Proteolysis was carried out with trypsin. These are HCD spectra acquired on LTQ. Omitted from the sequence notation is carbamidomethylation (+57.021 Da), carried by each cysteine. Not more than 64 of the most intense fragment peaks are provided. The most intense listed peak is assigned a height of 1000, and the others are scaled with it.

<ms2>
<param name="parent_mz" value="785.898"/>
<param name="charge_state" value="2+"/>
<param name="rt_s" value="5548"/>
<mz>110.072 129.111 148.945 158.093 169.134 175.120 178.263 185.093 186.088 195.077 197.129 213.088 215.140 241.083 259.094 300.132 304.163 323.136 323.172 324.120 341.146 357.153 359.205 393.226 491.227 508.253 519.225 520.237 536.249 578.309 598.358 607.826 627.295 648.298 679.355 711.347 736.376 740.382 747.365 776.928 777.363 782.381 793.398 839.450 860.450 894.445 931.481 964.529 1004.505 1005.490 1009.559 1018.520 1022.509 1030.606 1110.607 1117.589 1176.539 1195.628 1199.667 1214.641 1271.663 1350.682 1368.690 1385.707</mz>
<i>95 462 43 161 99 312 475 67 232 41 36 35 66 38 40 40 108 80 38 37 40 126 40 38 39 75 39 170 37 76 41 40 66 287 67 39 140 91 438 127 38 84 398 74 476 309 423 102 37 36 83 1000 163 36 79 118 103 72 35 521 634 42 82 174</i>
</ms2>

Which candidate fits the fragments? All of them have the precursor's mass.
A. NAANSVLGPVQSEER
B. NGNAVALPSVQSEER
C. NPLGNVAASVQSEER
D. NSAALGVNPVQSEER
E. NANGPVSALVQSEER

(E)

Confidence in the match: very high
Peak labels:
175.12 y1
304.16 y2
520.24 y4
648.30 y5
747.37 y6
860.45 y7
931.48 y8
1018.52 y9
1117.59 y10
1214.64 y11
607.83 y11++
1271.66 y12
1385.71 y13
186.09 b2
300.13 b3
357.15 b4
711.35 b8
1368.69 y13-NH3
536.25 b6-NH3
158.09 a2
169.13 internal-PV-CO
197.13 internal-PV
241.08 internal-EE-H2O
259.09 internal-EE